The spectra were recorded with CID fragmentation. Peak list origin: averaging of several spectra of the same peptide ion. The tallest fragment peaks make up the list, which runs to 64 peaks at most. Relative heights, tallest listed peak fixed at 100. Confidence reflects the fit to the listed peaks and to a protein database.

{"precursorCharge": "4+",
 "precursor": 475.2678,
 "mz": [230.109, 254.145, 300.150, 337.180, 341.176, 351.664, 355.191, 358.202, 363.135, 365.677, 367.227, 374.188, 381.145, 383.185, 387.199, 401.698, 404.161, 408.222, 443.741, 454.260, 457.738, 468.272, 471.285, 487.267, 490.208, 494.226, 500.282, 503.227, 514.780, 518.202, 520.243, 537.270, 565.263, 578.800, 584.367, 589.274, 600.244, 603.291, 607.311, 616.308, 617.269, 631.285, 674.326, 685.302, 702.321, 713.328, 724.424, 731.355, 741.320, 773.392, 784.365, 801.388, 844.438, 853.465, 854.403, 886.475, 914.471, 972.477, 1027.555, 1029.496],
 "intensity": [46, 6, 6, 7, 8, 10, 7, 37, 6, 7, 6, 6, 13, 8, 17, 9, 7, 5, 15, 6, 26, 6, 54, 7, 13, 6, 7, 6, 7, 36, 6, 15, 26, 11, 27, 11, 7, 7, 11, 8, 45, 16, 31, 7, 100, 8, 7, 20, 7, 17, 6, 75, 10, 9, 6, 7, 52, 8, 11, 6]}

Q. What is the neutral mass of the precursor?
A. M = (m/z − 1.00728) × 4 = 1897.042 Da.

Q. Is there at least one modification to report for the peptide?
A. No, nothing to report.

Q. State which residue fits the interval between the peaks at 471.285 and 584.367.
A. The step is 113.082; leucine or isoleucine (L/I) has residue mass 113.084 and matches it.

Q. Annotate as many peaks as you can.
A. 230.109 is y2, 358.202 is y3, 471.285 is y4, 584.367 is y5, 565.263 is b5, 702.321 is b6, 351.664 is b6(2+), 801.388 is b7, 914.471 is b8, 457.738 is b8(2+), 1027.555 is b9, 578.800 is b10(2+), 607.311 is b11(2+), 341.176 is y3-NH3, 454.260 is y4-NH3, 724.424 is y7-H2O, 853.465 is y8-H2O, 685.302 is b6-NH3, 784.365 is b7-NH3, 537.270 is a5, 674.326 is a6, 773.392 is a7, 886.475 is a8, 300.150 is internal LEG, 363.135 is internal NEH-H2O, 374.188 is internal HHV, 381.145 is internal NEH, 404.161 is internal EHH, 487.267 is internal HHVL, 494.226 is internal LNEH, 503.227 is internal EHHV, 518.202 is internal NEHH

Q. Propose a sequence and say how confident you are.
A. ALNEHHVLLEGTLLKPN
Probability: 0.99
Alternative assignments: none found

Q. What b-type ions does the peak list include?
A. b5, b6, b7, b8, b9, b10 and b11.

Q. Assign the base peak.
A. For m/z 702.321, the assignment is b6: the first 6 residues (ALNEHH), charge 1+.

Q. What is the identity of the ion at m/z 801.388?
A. The peak at m/z 801.388 comes from b7, that is, the first 7 residues (ALNEHHV), charge 1+.

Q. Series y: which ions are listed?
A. y2, y3, y4 and y5.